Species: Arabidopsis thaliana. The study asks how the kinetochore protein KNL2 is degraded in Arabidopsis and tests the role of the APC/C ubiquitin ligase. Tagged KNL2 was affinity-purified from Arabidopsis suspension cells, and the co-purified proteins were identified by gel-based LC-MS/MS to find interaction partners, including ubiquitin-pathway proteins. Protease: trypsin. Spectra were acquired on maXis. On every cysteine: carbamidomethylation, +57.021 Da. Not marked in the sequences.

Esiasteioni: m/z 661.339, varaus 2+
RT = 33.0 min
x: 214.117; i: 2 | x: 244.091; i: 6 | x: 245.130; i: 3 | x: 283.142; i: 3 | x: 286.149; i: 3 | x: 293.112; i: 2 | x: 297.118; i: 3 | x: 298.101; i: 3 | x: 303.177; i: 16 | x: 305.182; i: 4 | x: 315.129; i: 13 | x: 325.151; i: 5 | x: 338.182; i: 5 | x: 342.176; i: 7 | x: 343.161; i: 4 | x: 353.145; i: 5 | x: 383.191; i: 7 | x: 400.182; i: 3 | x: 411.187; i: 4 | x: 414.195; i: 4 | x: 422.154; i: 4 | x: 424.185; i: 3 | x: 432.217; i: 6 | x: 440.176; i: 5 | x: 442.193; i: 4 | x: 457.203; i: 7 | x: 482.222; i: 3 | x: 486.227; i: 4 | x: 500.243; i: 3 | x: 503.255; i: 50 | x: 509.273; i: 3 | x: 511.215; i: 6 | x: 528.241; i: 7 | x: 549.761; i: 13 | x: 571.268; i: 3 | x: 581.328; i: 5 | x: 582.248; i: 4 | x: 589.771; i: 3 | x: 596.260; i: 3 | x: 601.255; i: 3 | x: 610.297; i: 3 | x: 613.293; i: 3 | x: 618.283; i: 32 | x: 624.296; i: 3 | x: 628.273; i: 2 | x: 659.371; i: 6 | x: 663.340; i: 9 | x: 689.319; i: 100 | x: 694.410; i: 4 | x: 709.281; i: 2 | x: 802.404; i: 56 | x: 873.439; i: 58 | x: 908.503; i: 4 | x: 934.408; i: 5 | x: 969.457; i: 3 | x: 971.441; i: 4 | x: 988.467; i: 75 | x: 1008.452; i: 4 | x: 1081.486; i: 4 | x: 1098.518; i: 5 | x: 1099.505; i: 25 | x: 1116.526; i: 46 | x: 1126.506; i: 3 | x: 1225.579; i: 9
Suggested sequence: NGNQDVIYLSAK
ID confidence: 0.45
Could also be: NGNQDVLYLSAK - 0.45
The I/L forms fit the peaks equally well.
Annotation, taking the likeliest candidate: 305.182 = y3, 581.328 = y5, 694.410 = y6, 908.503 = y8, 628.273 = b6